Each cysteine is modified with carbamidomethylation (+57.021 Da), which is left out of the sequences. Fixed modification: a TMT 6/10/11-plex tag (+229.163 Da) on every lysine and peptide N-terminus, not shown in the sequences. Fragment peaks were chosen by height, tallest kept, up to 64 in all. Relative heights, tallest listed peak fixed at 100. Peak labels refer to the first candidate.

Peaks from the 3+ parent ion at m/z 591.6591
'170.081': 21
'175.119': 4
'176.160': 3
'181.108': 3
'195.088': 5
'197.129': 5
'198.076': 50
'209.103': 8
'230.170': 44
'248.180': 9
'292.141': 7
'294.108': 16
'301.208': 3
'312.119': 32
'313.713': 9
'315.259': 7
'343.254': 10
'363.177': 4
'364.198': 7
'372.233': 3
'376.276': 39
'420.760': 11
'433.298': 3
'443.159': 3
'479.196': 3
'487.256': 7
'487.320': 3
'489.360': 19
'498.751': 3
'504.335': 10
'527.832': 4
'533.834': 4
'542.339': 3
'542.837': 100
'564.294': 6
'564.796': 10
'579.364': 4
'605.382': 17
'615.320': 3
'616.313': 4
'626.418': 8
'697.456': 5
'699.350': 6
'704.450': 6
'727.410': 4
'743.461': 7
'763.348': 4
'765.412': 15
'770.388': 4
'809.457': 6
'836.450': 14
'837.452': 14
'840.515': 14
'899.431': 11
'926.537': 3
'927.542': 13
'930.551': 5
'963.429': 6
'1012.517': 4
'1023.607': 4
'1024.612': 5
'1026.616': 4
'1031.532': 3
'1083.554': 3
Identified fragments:
230.170  cleaved tag
313.713  y3²⁺
376.276  y1
489.360  y2
626.418  y3
697.456  y4
699.350  b10²⁺
763.348  b4
770.388  b5-CH4SO
899.431  b6-CH4SO
963.429  b6
1012.517  b7-CH4SO
1083.554  b8-CH4SO
Best candidate: EQM[+15.9949]EAEIAHLK, probability 90%
Modified residues: oxidation on M3
Formula: C71[13C]8H131N17[15N]2O24S
Theoretical neutral mass: 1771.9544 Da
Precursor mass error: +0.6 ppm
Bond coverage: 6 of 10
Protein: Kinectin (KTN1, Q86UP2)
Location: 413-423
Taxon: Homo sapiens
Measured neutral mass: 1771.955 Da

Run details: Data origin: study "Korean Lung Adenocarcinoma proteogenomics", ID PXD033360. Taxon: Homo sapiens. Experimental condition: material: lung tissue; clinical group: never-smoker lung adenocarcinoma without EGFR or ALK alteration; extract: tryptic peptides, high-pH reversed-phase fraction, global proteome; fraction: 19. Proteins were cut into peptides with trypsin. Mass spectrometer Q Exactive, fragmentation HCD.